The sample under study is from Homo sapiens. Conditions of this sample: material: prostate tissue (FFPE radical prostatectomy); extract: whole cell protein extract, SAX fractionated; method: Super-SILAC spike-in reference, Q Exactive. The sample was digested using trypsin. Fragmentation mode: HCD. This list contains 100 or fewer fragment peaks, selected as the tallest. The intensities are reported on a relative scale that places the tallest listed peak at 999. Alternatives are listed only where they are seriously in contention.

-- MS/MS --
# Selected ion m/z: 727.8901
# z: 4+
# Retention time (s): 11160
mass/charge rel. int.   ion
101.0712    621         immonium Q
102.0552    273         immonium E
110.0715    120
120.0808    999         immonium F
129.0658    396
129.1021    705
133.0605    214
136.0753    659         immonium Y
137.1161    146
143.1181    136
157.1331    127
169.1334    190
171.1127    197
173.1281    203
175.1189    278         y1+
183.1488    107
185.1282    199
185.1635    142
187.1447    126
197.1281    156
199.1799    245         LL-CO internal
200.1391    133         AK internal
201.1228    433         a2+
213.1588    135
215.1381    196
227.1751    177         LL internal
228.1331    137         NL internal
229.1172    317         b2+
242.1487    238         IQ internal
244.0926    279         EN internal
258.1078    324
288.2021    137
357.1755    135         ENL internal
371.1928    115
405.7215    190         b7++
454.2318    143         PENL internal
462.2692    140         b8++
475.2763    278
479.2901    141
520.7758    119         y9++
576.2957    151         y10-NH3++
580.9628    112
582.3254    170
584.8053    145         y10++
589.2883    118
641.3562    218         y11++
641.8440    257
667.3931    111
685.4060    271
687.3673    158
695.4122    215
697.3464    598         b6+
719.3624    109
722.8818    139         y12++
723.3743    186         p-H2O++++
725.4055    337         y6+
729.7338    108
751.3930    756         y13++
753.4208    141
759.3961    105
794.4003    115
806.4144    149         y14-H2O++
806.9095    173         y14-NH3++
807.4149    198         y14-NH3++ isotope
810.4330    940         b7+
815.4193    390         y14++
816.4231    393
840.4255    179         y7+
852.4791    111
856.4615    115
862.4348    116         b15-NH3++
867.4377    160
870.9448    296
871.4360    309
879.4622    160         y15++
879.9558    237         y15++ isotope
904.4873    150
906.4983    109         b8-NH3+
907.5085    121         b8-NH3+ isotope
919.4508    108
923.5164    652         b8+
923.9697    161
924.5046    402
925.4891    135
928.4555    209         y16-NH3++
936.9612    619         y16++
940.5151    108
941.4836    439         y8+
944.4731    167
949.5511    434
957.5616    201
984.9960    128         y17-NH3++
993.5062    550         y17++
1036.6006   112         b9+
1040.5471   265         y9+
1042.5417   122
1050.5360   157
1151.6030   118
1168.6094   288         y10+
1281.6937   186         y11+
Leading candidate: DLKPENLLIDQQGYIQVTDFGFAKR, 65%; DLKPENLLIDQQGYLQVTDFGFAKR, 35%
The I/L forms fit the peaks equally well.
Neutral mass: 2907.531 Da